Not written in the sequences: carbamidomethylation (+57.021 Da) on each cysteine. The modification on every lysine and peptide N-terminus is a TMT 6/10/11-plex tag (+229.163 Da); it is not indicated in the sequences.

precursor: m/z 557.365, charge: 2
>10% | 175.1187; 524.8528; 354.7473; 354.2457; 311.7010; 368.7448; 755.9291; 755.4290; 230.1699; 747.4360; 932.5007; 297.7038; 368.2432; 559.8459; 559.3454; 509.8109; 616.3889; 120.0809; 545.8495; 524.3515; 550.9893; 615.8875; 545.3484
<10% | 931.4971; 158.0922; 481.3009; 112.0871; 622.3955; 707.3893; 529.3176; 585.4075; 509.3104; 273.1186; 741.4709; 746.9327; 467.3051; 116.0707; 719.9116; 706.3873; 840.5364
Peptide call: LADVIVVR, 98%
PTMs: only the fixed ones | Formula: C48[13C]4H93N12[15N]O13 | Calculated monoisotopic mass: 1112.7120 Da | Bonds covered: 4 of 7
Interpreted peaks: 175.1187 [y1+], 230.1699 [tag ion], 158.0922 [y1-NH3+], 112.0871 [imm R-NH3], 529.3176 [b3+], 585.4075 [y5+], 741.4709 [b5+], 840.5364 [b6+]

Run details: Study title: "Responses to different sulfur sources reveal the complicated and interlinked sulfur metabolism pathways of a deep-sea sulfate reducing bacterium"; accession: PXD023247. Taxon: Oceanidesulfovibrio marinus. Sample conditions: run type: fraction series; strain: CS1; material: cells. Proteins were cut into peptides with trypsin. Instrument = Q Exactive Plus; fragmentation = HCD.